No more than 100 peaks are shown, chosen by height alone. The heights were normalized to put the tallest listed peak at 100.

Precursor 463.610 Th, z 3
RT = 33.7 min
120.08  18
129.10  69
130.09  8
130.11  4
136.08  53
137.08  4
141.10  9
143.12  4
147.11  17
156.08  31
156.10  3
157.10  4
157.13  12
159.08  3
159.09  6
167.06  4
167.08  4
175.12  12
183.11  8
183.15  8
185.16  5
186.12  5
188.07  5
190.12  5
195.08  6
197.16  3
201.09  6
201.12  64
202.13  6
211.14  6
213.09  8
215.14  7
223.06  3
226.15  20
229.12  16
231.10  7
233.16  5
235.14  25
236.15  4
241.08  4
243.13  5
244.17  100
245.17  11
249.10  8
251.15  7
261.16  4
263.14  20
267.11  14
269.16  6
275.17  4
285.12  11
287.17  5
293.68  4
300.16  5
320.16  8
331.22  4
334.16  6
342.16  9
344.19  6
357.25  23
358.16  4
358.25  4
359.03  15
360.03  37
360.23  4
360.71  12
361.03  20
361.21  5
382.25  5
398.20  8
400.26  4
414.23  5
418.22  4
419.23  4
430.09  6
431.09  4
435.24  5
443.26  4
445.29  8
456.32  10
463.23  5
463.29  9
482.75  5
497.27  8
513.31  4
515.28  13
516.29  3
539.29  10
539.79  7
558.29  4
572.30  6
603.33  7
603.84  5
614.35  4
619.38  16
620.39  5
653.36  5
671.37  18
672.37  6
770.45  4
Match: TGKLDVGVYVLPK (almost certain)
Modifications: none | Molecular formula: C65H109N15O18 | Bonds covered: 11 of 12 | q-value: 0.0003 | Measured neutral mass: 1387.808 Da
Peak assignments: 129.10 -> y1-H2O, 130.09 -> y1-NH3, 130.11 -> y1-H2O 13C, 136.08 -> imm. Y, 137.08 -> imm. Y 13C, 147.11 -> y1, 159.08 -> b2, 226.15 -> y2-H2O, 244.17 -> y2, 245.17 -> y2 13C, 269.16 -> b3-H2O, 287.17 -> b3, 320.16 -> internal GVY, 357.25 -> y3, 358.25 -> y3 13C, 382.25 -> b4-H2O, 400.26 -> b4, 414.23 -> internal GKLD, 419.23 -> internal VGVY, 456.32 -> y4, 497.27 -> b5-H2O, 515.28 -> b5, 516.29 -> b5 13C, 614.35 -> b6, 619.38 -> y5, 620.39 -> y5 13C, 653.36 -> b7-H2O, 671.37 -> b7, 672.37 -> b7 13C, 770.45 -> b8

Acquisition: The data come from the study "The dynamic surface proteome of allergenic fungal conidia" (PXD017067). Sample conditions: organism: Alternaria alternata; material: resting conidia. Enzyme: trypsin. Spectrometer: Q Exactive.